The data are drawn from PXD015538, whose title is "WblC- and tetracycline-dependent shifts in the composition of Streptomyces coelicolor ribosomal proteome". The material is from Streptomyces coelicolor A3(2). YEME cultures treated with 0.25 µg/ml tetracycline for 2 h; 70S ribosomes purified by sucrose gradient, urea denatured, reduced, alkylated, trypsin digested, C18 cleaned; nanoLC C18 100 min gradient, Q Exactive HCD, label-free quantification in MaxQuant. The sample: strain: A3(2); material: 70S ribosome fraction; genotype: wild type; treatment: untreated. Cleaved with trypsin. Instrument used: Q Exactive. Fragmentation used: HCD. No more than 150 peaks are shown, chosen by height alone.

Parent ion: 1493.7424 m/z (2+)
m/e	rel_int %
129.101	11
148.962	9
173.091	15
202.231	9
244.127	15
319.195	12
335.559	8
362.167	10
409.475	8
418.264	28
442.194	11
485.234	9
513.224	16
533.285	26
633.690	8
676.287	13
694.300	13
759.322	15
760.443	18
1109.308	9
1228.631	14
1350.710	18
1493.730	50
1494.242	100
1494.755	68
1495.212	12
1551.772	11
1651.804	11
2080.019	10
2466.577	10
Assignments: 319.20 y3 +TAK, 418.26 y4 +V, 533.29 y5 +D, 760.44 y7 +KV, 1350.71 y13, 1228.63 y23^2, 173.09 b2 +TA, 244.13 b3 +A, 694.30 b7, 129.10 y1-H2O, 513.22 b6-H2O, 676.29 b7-H2O, 1493.73 precursor^2, 1494.24 precursor^2 13C, 1494.76 precursor^2 13C2
Best hit: TAAASEYTLGQEITAEAFESGVKVDVTAK
Posterior probability: 0.90
Could also be: n/a
Modifications: none
Molecular formula: C130H208N32O48
Calculated monoisotopic mass: 2985.4819 Da
Precursor mass error: -3.9 ppm
Explained intensity: 73%
Cleavages seen: 9 of 28
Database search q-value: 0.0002
Organism: Streptomyces coelicolor
Precursor neutral mass: 2985.470 Da